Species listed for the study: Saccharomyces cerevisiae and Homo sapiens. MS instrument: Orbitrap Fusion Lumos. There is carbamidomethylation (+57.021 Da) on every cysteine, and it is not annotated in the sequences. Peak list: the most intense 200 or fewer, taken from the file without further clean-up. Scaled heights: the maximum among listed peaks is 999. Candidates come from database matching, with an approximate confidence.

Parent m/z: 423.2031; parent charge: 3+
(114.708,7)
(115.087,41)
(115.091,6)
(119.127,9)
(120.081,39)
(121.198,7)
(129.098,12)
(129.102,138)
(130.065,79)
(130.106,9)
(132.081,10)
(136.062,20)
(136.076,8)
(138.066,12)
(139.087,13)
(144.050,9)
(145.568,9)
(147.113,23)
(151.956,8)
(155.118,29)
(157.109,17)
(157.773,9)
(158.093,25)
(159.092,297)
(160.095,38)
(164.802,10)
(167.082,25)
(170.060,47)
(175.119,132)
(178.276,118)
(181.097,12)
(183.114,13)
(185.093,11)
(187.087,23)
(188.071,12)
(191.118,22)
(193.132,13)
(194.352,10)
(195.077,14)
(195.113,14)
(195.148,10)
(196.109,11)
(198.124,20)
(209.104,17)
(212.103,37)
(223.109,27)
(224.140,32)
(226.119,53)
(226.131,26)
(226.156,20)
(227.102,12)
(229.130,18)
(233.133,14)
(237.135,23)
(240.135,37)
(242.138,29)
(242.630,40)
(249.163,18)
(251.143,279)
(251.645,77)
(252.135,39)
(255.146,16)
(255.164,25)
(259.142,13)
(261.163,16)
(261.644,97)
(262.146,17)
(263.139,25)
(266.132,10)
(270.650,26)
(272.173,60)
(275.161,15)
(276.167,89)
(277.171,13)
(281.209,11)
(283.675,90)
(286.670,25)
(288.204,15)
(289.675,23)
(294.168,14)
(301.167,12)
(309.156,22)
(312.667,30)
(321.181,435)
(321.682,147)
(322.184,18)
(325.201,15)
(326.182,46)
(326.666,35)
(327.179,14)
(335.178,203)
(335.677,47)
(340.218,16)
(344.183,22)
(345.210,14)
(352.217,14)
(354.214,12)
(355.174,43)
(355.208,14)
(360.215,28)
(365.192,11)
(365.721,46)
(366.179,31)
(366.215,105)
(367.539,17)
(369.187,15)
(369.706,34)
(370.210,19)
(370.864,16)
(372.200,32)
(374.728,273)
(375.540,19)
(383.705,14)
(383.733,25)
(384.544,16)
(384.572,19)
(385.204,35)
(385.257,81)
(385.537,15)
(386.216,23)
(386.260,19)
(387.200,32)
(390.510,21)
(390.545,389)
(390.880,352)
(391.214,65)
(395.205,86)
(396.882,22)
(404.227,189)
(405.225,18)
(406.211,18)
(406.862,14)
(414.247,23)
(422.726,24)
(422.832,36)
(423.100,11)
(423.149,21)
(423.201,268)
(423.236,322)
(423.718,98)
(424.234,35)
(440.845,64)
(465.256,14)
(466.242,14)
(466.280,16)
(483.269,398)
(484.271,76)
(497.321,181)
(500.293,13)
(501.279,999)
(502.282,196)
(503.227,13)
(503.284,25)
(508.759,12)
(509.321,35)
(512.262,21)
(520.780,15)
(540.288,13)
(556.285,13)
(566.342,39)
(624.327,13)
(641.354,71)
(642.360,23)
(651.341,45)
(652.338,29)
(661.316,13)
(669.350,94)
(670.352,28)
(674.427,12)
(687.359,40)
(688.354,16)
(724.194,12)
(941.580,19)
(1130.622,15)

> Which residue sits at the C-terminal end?
Arginine, symbol R.

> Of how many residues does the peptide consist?
The peptide is 9 residues long.

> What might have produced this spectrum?
#1 S[Phospho]REKWPQTR	confident, 99%

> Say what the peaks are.
  157.109 y1-H2O
  158.093 y1-NH3
  159.092 immonium W
  160.095 immonium W 13C
  175.119 y1
  198.124 int PQ-CO
  226.119 int PQ
  226.131 b2-H3PO4
  242.138 b4-H3PO4 2+
  242.630 y4-NH3 2+
  251.143 y4 2+
  251.645 y4 2+ 13C
  259.142 y2-NH3
  276.167 y2
  277.171 y2 13C
  335.178 b5-H3PO4 2+
  335.677 b5-H3PO4 2+ 13C
  344.183 y5 2+
  355.174 b3-H3PO4
  367.539 y8 3+
  383.705 b6-H3PO4 2+
  386.216 y3-H2O
  387.200 y3-NH3
  390.545 p-H3PO4 3+
  390.880 p-H3PO4 3+ 13C
  391.214 p-H3PO4 3+ 13C2
  404.227 y3
  405.225 y3 13C
  414.247 int REK
  423.201 p 3+
  483.269 b4-H3PO4
  484.271 b4-H3PO4 13C
  501.279 y4
  502.282 y4 13C
  503.284 y4 13C2
  540.288 int KWPQ
  669.350 b5-H3PO4
  670.352 b5-H3PO4 13C
  687.359 y5
  688.354 y5 13C